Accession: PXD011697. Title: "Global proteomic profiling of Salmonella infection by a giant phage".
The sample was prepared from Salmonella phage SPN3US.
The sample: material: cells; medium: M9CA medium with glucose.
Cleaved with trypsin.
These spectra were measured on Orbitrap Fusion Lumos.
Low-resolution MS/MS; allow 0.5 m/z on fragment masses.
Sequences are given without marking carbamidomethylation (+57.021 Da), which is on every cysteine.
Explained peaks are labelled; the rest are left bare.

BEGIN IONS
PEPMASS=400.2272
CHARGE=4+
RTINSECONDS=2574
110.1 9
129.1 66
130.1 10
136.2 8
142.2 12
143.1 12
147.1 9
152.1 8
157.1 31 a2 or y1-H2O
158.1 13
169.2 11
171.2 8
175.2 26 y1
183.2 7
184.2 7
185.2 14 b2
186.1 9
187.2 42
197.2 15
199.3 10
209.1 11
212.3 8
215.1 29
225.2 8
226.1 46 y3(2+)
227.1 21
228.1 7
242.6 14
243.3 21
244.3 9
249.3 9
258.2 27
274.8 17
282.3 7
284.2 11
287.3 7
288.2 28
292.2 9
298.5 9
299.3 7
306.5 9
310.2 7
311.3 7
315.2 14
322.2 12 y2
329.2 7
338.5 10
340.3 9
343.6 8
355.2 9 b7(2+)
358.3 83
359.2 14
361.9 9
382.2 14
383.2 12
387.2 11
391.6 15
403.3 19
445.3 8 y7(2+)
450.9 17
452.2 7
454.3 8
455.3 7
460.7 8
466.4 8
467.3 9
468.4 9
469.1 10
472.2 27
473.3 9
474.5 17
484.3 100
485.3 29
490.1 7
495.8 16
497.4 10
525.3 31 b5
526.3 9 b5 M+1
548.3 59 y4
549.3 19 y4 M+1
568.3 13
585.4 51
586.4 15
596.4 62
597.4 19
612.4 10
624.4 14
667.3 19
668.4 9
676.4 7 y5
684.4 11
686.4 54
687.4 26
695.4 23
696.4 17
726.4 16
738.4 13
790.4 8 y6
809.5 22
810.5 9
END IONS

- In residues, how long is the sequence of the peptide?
  It contains 14 residues.

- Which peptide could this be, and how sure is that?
  LASRPLAVNKPEM[+15.9949]R - 98%

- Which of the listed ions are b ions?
  b2, b5 and b7.

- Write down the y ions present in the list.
  y1, y2, y3, y4, y5, y6 and y7.